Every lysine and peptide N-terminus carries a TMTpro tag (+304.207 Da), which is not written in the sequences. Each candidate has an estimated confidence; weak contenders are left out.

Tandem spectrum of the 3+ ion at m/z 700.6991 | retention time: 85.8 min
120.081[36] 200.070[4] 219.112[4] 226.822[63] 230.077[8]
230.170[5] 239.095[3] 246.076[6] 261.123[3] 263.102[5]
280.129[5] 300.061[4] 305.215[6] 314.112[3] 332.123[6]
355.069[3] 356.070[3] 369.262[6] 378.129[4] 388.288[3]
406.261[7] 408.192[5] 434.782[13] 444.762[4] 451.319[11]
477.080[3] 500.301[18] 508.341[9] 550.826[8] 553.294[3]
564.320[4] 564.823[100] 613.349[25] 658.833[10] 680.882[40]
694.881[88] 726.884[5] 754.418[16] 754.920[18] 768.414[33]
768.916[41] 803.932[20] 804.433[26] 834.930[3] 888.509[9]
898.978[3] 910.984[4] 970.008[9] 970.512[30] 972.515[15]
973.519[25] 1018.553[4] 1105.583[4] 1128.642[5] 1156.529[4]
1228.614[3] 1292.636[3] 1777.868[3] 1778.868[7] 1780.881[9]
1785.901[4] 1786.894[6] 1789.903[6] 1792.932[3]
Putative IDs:
* KMMEPYFAVDNF | almost certain, 99%
Modified residues: only the fixed ones
Chemical formula: C85[13C]14H148N16[15N]4O25S2
Calculated monoisotopic mass: 2099.0717 Da
Error: +1.8 ppm
Explained intensity: 54%
Bond coverage: 9 of 11
Protein: Putative lysophosphatidic acid acyltransferase (Bd1844, Q6MM04)
Protein positions: 234-245
Residues the ladder does not order: V9-D10, N11-F12
Fragment annotation:
280.129 y2
369.262 b1++
434.782 b2++
500.301 b3++
1128.642 b4
564.823 b4++
613.349 b5++
694.881 b6++
768.414 b7++
803.932 b8++
910.984 b10++
263.102 y2-NH3
378.129 y3-NH3
219.112 internal FA
230.077 internal DN
261.123 internal PY
408.192 internal PYF
120.081 imm. F
305.215 cleaved tag
768.916 b7++ isotope
804.433 b8++ isotope

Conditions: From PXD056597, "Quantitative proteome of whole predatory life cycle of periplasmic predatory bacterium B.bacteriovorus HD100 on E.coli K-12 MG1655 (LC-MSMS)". The sample under study is from Bdellovibrio bacteriovorus HD100. Enzyme: trypsin. MS instrument: Orbitrap Fusion Lumos.